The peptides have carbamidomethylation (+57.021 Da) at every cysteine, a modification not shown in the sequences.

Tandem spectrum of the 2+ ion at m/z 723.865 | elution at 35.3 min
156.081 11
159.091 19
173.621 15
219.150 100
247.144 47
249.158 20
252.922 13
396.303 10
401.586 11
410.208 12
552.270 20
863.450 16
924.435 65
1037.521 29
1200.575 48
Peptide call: FVYISDGLFEEK
Match confidence: 90%
Chemical formula: C69H99N13O21
Theoretical neutral mass: 1445.7078 Da
Bonds covered: 4 of 11
Observed mass: 1445.715 Da
Order taken from the database: F1-V2, S5-L8, F9-K12
Marked peaks: 552.270 (y4), 924.435 (y8), 1037.521 (y9 +I), 1200.575 (y10 +Y), 247.144 (b2 +FV), 410.208 (b3 +Y), 219.150 (a2)

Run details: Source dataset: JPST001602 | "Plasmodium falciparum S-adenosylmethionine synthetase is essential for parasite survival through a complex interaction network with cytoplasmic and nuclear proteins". Sample conditions: organism: Plasmodium falciparum; strain: NF54; extract: streptavidin pull-down of biotinylated proteins; method: nanoLC-MS/MS Orbitrap Exploris 480 DDA positive mode. The peptides result from digestion with trypsin. Fragmentation technique: HCD.